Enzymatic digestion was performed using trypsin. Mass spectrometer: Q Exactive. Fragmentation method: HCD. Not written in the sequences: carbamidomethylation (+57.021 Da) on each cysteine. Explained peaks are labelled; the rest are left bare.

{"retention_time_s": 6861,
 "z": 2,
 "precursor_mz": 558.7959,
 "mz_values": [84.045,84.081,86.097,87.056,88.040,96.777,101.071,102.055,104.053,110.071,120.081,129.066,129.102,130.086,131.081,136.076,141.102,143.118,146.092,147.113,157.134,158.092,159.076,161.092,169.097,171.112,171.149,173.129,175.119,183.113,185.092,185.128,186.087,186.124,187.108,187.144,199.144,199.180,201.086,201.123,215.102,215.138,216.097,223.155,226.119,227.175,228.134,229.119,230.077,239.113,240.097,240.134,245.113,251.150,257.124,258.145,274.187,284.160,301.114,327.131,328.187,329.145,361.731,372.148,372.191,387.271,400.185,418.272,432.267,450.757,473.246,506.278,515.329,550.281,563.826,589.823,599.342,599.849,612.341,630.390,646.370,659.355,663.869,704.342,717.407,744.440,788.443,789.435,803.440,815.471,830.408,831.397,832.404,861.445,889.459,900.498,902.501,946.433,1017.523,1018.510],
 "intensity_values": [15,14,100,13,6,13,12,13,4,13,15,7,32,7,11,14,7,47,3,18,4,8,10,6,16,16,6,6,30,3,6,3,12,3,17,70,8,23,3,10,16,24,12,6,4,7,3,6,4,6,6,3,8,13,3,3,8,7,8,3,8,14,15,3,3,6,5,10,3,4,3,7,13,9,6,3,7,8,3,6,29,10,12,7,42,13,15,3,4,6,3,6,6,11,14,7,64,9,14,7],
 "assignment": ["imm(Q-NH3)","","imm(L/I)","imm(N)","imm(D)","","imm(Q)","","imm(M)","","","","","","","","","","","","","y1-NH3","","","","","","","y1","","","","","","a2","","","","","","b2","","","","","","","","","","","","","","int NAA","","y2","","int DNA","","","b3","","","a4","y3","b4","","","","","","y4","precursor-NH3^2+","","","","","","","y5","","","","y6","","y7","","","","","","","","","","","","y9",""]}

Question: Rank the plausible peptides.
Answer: VDNAAMQLVR
How sure: very high, 99%
Also possible: none in contention